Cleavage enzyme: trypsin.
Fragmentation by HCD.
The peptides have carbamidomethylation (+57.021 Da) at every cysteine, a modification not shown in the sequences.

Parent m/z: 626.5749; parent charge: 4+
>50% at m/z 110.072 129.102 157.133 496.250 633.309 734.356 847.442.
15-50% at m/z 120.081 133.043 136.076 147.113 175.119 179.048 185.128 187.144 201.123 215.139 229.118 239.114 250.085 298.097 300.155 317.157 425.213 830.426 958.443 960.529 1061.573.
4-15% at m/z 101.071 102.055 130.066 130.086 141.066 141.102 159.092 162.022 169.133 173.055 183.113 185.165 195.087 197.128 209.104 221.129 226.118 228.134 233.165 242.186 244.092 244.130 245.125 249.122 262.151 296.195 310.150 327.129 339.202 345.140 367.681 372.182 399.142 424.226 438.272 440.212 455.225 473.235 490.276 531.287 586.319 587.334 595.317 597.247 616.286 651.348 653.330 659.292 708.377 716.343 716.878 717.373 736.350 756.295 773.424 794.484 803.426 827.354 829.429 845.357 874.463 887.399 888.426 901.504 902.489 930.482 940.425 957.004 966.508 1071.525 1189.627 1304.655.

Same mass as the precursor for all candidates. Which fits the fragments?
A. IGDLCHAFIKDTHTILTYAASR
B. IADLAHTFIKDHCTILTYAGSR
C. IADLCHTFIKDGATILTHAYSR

C, sequence IADLCHTFIKDGATILTHAYSR.

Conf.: 99%
Labelled peaks: 175.119 (y1) | 262.151 (y2) | 425.213 (y3) | 496.250 (y4) | 633.309 (y5) | 317.157 (y5++) | 734.356 (y6) | 367.681 (y6++) | 847.442 (y7) | 424.226 (y7++) | 960.529 (y8) | 1061.573 (y9) | 531.287 (y9++) | 1189.627 (y11) | 595.317 (y11++) | 1304.655 (y12) | 716.878 (y13++) | 773.424 (y14++) | 185.128 (b2) | 300.155 (b3) | 958.443 (b8) | 1071.525 (b9) | 245.125 (y2-NH3) | 616.286 (y5-NH3) | 716.343 (y6-H2O) | 829.429 (y7-H2O) | 586.319 (y11-H2O++) | 957.004 (y17-H2O++) | 940.425 (b8-H2O) | 157.133 (a2) | 173.055 (int(DG)) | 187.144 (int(TI-CO)) | 197.128 (int(TI-H2O)) | 201.123 (int(DL-CO)) | 209.104 (int(HA)) | 215.139 (int(TI)) | 221.129 (int(TF-CO)) | 229.118 (int(DL)) | 239.114 (int(HT)) | 242.186 (int(IK)) | 244.092 (int(DGA)) | 244.130 (int(KD)) | 249.122 (int(TF)) | 298.097 (int(CH)) | 310.150 (int(THA)) | 345.140 (int(DGAT)) | 399.142 (int(CHT)) | 110.072 (imm H) | 120.081 (imm F) | 133.043 (imm C(cam)) | 136.076 (imm Y)